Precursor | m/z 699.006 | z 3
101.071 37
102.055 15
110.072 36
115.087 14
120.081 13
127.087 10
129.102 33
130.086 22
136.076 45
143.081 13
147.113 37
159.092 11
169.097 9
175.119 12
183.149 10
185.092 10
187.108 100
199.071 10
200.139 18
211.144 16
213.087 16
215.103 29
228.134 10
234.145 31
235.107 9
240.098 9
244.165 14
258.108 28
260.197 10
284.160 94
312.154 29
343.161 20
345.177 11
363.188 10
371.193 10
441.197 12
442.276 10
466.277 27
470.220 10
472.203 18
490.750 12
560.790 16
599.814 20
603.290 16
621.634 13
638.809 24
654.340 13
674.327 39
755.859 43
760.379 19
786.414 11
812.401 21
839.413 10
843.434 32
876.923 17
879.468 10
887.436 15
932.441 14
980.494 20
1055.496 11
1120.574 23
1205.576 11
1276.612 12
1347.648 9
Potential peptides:
1. DVQELYAAGENRLGTDESK (near certain, 99%)
Modifications: none
Matched intensity: 56%
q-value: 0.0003
Order not fixed by the main ion series: D1-V2, G9-D16
Assigned peaks:
ion	m/z
Q immonium	101.071
E immonium	102.055
int. AA-28	115.087
y1-18	129.102
y1-17	130.086
Y immonium	136.076
int. AA	143.081
y1	147.113
a2	187.108
int. VQ-28	200.139
b2	215.103
int. VQ	228.134
y2	234.145
int. YA	235.107
int. QE-18	240.098
int. QE	258.108
b3	343.161
y3-18	345.177
y3	363.188
int. QEL	371.193
b4	472.203
y11^2	603.290
y12^2	638.809
y13^2	674.327
y14^2	755.859
y15^2	812.401
y16^2	876.923
y17-17^2	932.441
y11	1205.576
y12	1276.612
y13	1347.648

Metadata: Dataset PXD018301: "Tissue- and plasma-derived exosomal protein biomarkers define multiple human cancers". Organisms in this study: Homo sapiens and Mus musculus. Recorded for this sample: strain: 4T1 (breast cancer cell line); material: exosomes from cell culture supernatant; extract: sequential ultracentrifugation, tryptic digest. Proteolysis: trypsin. MS/MS fragmentation: HCD.